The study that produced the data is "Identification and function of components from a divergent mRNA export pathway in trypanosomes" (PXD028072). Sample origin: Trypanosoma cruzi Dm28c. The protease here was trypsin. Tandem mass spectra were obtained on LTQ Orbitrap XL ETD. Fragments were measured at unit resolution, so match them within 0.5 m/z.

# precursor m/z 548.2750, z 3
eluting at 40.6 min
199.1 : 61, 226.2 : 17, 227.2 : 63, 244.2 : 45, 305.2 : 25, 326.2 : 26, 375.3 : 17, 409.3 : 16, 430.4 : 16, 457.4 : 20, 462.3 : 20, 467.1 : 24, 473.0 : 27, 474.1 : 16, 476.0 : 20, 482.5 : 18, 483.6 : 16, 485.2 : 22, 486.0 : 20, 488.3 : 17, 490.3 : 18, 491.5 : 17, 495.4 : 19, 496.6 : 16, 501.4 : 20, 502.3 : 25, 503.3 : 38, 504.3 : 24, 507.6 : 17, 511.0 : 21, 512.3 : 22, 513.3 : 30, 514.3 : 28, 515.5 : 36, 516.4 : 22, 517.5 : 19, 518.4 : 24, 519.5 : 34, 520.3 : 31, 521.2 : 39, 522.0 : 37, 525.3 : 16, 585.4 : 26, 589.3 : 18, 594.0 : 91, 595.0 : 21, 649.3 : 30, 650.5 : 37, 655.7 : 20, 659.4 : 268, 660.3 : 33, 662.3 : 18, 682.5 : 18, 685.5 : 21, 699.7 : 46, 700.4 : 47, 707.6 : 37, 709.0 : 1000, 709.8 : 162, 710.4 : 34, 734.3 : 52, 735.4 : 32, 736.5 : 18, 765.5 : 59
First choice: LLVMTDQDADGSHIK
How sure: 90%
Modifications: none; Calculated monoisotopic mass: 1641.8032 Da; Explained intensity: 48%; Bond coverage: 4 of 14; Observed mass: 1641.803 Da; Order not fixed by the main ion series: T5-K15
Interpreted peaks: y13(2+) at 709.0 | y12(2+) at 659.4 | y11(2+) at 594.0 | b2 at 227.2 | y14(2+) at 765.5 | b3 at 326.2